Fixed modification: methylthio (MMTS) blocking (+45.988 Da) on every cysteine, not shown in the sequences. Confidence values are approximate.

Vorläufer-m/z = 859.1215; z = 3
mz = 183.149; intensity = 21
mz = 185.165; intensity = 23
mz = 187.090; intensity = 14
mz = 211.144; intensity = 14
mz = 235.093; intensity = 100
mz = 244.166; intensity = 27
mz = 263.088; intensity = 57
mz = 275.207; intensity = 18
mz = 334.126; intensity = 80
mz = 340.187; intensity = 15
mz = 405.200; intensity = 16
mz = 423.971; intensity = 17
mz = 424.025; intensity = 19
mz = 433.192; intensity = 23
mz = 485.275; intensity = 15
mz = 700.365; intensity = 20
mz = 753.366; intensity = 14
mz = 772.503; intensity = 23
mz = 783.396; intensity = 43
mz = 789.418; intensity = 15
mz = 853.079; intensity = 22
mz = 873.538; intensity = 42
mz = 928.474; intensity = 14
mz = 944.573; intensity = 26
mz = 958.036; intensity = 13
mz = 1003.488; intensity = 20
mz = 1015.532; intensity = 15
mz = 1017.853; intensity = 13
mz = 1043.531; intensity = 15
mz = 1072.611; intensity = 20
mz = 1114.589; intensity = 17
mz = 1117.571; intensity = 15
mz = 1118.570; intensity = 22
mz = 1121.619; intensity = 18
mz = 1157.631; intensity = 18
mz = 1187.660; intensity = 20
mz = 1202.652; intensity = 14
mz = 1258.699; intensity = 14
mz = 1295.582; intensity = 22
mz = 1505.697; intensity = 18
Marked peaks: y2 275.207 | y7 772.503 | y8 873.538 | y9 944.573 | y11 1187.660 | y12 1258.699 | y18++ 958.036 | y19++ 1015.532 | y21++ 1121.619 | b2 263.088 | b3 334.126 | b4 433.192 | a2 235.093 | a4 405.200
Peptide: CIAVLDKLETANADQATGVEIVKK
Reliability: good, 90%
Other possibilities: nothing close
Modified residues: only the fixed ones; Formula: C110H191N29O37S2; Monoisotopic mass: 2574.3397 Da; Backbone bonds with an ion: 11 of 23; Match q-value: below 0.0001; Protein's organism: Diaphorina citri

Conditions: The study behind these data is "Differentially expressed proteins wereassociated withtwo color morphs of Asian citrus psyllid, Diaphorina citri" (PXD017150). Sample species: Diaphorina citri. Proteolysis was carried out with trypsin. Data were collected on Q Exactive.